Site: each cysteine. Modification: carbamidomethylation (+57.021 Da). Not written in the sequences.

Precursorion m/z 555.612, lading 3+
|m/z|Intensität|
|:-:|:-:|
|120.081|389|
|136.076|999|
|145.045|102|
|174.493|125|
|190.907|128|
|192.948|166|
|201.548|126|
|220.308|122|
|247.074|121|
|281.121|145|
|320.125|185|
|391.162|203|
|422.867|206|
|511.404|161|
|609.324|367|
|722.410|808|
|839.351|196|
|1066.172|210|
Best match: FGDAFEYLIGEYLK
P(correct): 90%
Could also be: none in contention
Modifications: none | Calculated mass: 1663.8134 Da | Matched intensity: 62% | Bonds covered: 4 of 13 | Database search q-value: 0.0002 | Protein's organism: Helicobacter pylori
Fragment annotation:
120.081 imm F
136.076 imm Y
320.125 b3
391.162 b4
609.324 y5
722.410 y6

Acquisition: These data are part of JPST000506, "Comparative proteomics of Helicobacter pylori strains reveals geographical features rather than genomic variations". Sample details: organism: Helicobacter pylori. Proteolysis: trypsin.